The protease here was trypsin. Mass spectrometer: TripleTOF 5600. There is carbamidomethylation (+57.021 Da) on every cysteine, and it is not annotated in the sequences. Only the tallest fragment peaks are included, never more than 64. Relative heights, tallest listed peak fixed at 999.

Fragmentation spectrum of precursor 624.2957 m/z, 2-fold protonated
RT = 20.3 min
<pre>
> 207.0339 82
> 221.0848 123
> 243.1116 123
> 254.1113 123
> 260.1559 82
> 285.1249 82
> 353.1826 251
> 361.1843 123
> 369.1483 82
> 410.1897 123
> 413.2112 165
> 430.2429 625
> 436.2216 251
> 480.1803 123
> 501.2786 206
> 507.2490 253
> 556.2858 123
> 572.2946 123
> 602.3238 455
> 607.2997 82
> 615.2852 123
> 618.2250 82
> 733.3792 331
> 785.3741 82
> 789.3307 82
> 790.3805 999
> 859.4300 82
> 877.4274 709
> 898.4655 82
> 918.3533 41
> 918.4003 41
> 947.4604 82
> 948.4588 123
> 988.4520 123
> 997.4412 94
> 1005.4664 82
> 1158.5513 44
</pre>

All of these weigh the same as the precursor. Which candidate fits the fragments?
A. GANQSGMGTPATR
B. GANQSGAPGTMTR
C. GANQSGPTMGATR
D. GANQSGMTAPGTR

The answer is GANQSGMTAPGTR, option D. Match counts for b and y ions: 6 for A, 5 for B, 5 for C and 8 for D.

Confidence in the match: 99%
Explained peaks: y4 430.2429; y5 501.2786; y6 602.3238; y7 733.3792; y8 790.3805; y9 877.4274; y10 1005.4664; b3 243.1116; y4-NH3 413.2112; y10-NH3 988.4520; precursor-H2O²⁺ 615.2852